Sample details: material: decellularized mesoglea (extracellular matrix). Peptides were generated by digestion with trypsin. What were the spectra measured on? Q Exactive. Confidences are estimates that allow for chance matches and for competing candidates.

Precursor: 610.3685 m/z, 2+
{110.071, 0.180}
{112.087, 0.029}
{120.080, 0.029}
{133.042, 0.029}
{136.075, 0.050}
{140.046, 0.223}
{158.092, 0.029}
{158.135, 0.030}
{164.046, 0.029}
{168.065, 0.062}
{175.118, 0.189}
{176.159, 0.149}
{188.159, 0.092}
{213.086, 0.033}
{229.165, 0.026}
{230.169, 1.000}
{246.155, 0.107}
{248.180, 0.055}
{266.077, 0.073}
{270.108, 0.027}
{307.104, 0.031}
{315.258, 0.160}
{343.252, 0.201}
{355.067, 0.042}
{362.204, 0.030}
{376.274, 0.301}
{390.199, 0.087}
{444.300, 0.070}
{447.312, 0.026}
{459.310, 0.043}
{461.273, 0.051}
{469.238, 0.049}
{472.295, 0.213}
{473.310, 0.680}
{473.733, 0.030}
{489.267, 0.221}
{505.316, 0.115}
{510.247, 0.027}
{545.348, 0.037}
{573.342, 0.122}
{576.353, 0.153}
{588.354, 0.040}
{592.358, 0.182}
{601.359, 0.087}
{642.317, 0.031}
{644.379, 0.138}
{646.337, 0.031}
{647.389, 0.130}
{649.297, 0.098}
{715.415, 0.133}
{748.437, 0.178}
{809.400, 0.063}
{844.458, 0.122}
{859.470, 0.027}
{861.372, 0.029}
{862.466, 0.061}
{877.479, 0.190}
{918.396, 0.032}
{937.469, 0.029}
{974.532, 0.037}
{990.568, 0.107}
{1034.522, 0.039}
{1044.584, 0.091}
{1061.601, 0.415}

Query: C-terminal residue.
K, lysine.

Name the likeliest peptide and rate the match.
(tmt)-LETAAEK(tmt) [almost certain]

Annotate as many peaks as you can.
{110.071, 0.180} ?
{112.087, 0.029} ?
{120.080, 0.029} ?
{133.042, 0.029} ?
{136.075, 0.050} ?
{140.046, 0.223} ?
{158.092, 0.029} ?
{158.135, 0.030} ?
{164.046, 0.029} ?
{168.065, 0.062} ?
{175.118, 0.189} ?
{176.159, 0.149} ?
{188.159, 0.092} ?
{213.086, 0.033} ?
{229.165, 0.026} ?
{230.169, 1.000} tag ion
{246.155, 0.107} ?
{248.180, 0.055} ?
{266.077, 0.073} ?
{270.108, 0.027} ?
{307.104, 0.031} ?
{315.258, 0.160} a_1
{343.252, 0.201} b_1
{355.067, 0.042} ?
{362.204, 0.030} ?
{376.274, 0.301} y_1
{390.199, 0.087} ?
{444.300, 0.070} a_2
{447.312, 0.026} ?
{459.310, 0.043} ?
{461.273, 0.051} ?
{469.238, 0.049} ?
{472.295, 0.213} b_2
{473.310, 0.680} ?
{473.733, 0.030} ?
{489.267, 0.221} ?
{505.316, 0.115} y_2
{510.247, 0.027} ?
{545.348, 0.037} a_3
{573.342, 0.122} b_3
{576.353, 0.153} y_3
{588.354, 0.040} ?
{592.358, 0.182} ?
{601.359, 0.087} parent-H2O++
{642.317, 0.031} ?
{644.379, 0.138} b_4
{646.337, 0.031} ?
{647.389, 0.130} y_4
{649.297, 0.098} ?
{715.415, 0.133} b_5
{748.437, 0.178} y_5
{809.400, 0.063} ?
{844.458, 0.122} b_6
{859.470, 0.027} y_6-H2O
{861.372, 0.029} ?
{862.466, 0.061} ?
{877.479, 0.190} y_6
{918.396, 0.032} ?
{937.469, 0.029} ?
{974.532, 0.037} ?
{990.568, 0.107} ?
{1034.522, 0.039} ?
{1044.584, 0.091} ?
{1061.601, 0.415} ?

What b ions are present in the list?
b1, b2, b3, b4, b5 and b6.

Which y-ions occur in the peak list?
y1, y2, y3, y4, y5 and y6.

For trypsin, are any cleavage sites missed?
None present.